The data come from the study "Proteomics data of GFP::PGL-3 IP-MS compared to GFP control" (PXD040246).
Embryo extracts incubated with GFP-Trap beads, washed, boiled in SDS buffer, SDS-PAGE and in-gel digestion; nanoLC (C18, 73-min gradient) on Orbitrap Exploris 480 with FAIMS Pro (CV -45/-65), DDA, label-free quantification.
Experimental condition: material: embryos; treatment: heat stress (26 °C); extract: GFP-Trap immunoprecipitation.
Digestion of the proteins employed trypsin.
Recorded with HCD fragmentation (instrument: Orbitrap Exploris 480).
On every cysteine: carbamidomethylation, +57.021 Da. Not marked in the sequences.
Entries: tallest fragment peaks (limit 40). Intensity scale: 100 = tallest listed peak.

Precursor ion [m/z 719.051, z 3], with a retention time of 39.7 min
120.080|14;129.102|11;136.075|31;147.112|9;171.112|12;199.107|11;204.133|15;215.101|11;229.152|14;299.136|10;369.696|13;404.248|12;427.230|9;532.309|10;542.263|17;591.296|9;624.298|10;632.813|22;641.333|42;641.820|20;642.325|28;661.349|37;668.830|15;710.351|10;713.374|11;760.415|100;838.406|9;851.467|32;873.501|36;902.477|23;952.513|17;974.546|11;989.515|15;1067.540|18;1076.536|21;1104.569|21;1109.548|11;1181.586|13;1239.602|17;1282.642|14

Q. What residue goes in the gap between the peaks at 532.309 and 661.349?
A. Taking the difference yields 129.040, in agreement with glutamate (E), residue mass 129.043.

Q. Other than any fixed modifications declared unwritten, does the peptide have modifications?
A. The answer is no.

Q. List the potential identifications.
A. VDGNRVPITDNTIVEQSLGK, near certain, 99%

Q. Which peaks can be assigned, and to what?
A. 147.112: y1; 204.133: y2; 404.248: y4; 532.309: y5; 661.349: y6; 760.415: y7; 873.501: y8; 974.546: y9; 215.101: b2; 542.263: b5; 641.333: b6; 369.696: b7++; 851.467: b8; 952.513: b9; 1067.540: b10; 1181.586: b11; 591.296: b11++; 1282.642: b12; 641.820: b12++; 129.102: y1-H2O; 632.813: b12-H2O++; 713.374: precursor-NH3+++; 171.112: int. LG; 642.325: b12++ M+1